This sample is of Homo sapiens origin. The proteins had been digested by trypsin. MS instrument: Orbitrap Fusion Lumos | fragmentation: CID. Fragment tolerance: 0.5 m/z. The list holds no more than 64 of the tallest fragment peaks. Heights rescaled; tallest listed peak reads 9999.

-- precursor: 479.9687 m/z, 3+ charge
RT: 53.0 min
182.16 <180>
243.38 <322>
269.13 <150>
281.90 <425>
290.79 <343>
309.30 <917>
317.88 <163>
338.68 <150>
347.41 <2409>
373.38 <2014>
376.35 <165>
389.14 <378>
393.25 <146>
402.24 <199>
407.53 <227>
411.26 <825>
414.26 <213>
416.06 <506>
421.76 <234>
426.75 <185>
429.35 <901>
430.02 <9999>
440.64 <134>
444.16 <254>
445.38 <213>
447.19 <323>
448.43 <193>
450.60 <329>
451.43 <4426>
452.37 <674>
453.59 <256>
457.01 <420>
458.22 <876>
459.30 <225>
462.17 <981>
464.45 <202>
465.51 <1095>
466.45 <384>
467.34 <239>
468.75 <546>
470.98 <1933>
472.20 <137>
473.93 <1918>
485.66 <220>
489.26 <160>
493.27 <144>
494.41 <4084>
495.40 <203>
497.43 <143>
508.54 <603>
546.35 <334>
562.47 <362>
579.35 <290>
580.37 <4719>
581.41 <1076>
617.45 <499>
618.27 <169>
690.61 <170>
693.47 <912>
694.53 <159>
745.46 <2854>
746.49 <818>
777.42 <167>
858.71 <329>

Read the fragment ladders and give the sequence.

Precursor m/z 479.9687 at 3+ works out to 1436.884 Da neutral mass.

y series, reading in from the C-terminus, initial value water plus a proton (19.018):
y1 451.43: +432.41 = K(+304.21)
y2 580.37: +128.94 = E
y3 693.47: +113.10 = L/I
From the final y ion to the full peptide (MH+): 744.42 = unidentified residues

Here is the b series, read from the N-terminus and starting from a proton (1.007):
b ion 546.35: +545.34 = perhaps L/I + Q, after taking off the terminal +304.21 (order unknown)
b ion 617.45: +71.10 = A
b ion 745.46: +128.01 = Q
b ion 858.71: +113.25 = L/I
Remainder from the last b ion to MH+ minus water: 561.17 = perhaps E + K(+304.21) (order unknown)

Combined: {545.34}AQLEK(+304.21). These steps give only the mass of each gap. Each L may be isoleucine.

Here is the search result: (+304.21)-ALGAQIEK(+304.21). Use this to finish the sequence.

- (+304.21)-ALG: calculated 545.350, observed 545.34
The peptide's calculated mass is 1436.885 Da.

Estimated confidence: high
Close rivals: (+304.21)-ALQQLEK(+304.21) [very low]
Peak labels for the leading candidate: 290.79 is y2 2+; 309.30 is b4 2+; 347.41 is y3 2+; 373.38 is b5 2+; 411.26 is y4 2+; 430.02 is b6 2+; 451.43 is y1; 452.37 is y1 isotope; 473.93 is prec-H2O 3+; 494.41 is b7 2+; 546.35 is b3; 562.47 is y2-H2O; 580.37 is y2; 581.41 is y2 isotope; 617.45 is b4; 618.27 is b4 isotope; 693.47 is y3; 694.53 is y3 isotope; 745.46 is b5; 746.49 is b5 isotope; 858.71 is b6